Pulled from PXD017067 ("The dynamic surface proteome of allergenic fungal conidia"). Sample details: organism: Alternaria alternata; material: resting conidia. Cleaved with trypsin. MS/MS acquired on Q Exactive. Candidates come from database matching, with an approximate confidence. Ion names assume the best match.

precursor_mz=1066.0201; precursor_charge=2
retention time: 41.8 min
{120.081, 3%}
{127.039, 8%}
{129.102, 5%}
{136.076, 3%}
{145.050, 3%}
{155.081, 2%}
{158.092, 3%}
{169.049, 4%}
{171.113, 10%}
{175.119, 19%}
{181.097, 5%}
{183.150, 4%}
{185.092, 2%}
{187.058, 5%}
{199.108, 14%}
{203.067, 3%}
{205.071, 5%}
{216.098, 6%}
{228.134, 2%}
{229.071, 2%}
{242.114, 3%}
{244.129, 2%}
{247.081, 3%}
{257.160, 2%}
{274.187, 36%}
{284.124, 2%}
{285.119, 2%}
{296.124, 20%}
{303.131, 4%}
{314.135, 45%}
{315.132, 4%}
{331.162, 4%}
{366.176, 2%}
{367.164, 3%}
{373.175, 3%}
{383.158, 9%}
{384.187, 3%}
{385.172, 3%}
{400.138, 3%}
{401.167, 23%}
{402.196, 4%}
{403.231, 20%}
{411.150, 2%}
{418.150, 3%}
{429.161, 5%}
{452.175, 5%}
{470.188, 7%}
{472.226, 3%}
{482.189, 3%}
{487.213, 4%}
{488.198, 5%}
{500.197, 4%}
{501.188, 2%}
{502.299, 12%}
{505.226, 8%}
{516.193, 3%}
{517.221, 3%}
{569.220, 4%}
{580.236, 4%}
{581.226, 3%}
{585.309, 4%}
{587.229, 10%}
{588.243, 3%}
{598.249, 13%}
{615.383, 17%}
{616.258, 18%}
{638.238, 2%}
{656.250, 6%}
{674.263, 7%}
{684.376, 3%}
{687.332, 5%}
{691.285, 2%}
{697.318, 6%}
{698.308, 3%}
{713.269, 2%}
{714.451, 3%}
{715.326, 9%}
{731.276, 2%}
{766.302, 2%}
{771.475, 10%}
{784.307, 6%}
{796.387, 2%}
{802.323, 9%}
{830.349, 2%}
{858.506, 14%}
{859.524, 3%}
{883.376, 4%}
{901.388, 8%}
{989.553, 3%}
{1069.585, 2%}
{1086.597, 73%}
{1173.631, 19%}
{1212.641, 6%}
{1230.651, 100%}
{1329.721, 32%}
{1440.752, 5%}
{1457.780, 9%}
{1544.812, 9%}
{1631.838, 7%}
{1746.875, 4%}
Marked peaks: 1230.651 (y12), 1086.597 (y10), 314.135 (internal DPT), 274.187 (y2), 1329.721 (y13), 401.167 (internal PTDS), 296.124 (internal DPT-H2O), 403.231 (y3), 1173.631 (y11), 175.119 (y1), 616.258 (internal PTDSSQ), 615.383 (y5), 858.506 (y8), 199.108 (internal PT), 502.299 (y4), 771.475 (y7), 587.229 (b6), 171.113 (internal PT-CO), 1457.780 (y14), 1544.812 (y15), 802.323 (b8), 901.388 (b9), 1631.838 (y16), 674.263 (b7), 656.250 (b7-H2O), 216.098 (internal SQ), 1212.641 (y12-H2O), 784.307 (b8-H2O), 181.097 (internal PT-H2O), 488.198 (internal PTDSS), 429.161 (internal DPTD), 1440.752 (y14-NH3), 569.220 (b6-H2O), 500.197 (b5), 585.309 (internal PMSGVL), 402.196 (internal SSQV), 303.131 (internal SSQ), 883.376 (b9-H2O), 1746.875 (y17), 989.553 (y9), 472.226 (internal PMSGV), 482.189 (b5-H2O), 367.164 (b4-H2O), 203.067 (internal DS), 385.172 (b4), 158.092 (y1-NH3), 714.451 (y6), 242.114 (internal GSP), 284.124 (b3), 285.119 (internal SSQ-H2O), 185.092 (internal SP), 257.160 (y2-NH3), 244.129 (internal VGS), 228.134 (internal QV)
Match: ADPTDSSQVGSPMSGVLVEVR
How sure: 99%
Modifications: none; Elemental formula: C88H147N25O34S; Error: -0.3 ppm; Cleavages seen: 18 of 20; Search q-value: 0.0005; Residues the ladder does not order: A1-P3